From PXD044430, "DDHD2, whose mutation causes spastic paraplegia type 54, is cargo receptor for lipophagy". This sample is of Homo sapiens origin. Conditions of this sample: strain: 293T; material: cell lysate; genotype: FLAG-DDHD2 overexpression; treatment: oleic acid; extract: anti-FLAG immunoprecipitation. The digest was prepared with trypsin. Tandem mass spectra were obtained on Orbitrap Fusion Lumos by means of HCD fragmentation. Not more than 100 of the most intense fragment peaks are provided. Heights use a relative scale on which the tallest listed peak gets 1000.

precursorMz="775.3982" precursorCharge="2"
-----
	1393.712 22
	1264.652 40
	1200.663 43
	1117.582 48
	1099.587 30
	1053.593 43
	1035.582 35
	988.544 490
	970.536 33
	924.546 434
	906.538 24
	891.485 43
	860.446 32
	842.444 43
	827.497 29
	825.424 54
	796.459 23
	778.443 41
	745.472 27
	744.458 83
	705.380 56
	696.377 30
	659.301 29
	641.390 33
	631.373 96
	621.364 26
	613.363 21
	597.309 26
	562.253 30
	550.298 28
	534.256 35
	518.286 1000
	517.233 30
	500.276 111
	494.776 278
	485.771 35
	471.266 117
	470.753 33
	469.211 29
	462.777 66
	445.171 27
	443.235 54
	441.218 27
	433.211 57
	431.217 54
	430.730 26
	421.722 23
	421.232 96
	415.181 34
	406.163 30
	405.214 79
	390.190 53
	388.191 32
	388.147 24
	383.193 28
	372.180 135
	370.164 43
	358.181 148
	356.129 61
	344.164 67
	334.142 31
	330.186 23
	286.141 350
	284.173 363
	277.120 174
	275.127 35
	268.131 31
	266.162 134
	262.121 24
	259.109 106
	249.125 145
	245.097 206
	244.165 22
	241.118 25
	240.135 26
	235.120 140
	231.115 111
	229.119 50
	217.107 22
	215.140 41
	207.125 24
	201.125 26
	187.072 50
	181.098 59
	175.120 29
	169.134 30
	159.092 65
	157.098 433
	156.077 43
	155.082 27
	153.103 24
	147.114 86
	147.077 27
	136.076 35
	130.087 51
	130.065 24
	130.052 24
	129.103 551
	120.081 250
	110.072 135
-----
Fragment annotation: y1 +K 147.114, y2 +H 284.173, y3 +H 421.232, y4 +P 518.286, y5 +I 631.373, y6 +L 744.458, y7 +M(ox) 891.485, y8 +P 988.544, y8^2 494.776, y9 +E 1117.582, y10 +F 1264.652, b2 +GV 157.098, b3 +E 286.141, b4 +F 433.211, b5 +E 562.253, b6 +P 659.301, y1-NH3 130.087, y2-H2O 266.162, y4-H2O 500.276, y7-CH4SO 827.497, y8-CH4SO 924.546, y8-CH4SO^2 462.777, y9-CH4SO 1053.593, y9-H2O^2 550.298, y10-CH4SO 1200.663, b3-H2O 268.131, a2 129.103, a4 405.214, a5 534.256, VE-CO internal 201.125, PH-CO internal 207.125, VE internal 229.119, PH internal 235.120, PM(ox) internal 245.097, EF-CO internal 249.125, EF-H2O internal 259.109, HH internal 275.127, EF internal 277.120, PM(ox)L internal 358.181, PHH internal 372.180, EFE internal 406.163, PM(ox)LI internal 471.266, PM(ox)LIPH internal 705.380, immonium H 110.072, immonium F 120.081
First choice: GVEFEPM(ox)LIPHHK
Conf.: 99%
Next best: -
Modified residues: oxidation on M7
Calculated monoisotopic mass: 1548.7759 Da
Share of listed intensity explained: 78%
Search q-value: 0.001
Protein: Triacylglycerol hydrolase DDHD2 (DDHD2, O94830)
Taxon: Homo sapiens
Neutral mass: 1548.782 Da
Termini: one end was not made by the enzyme
Order not shown by the fragments: G1-V2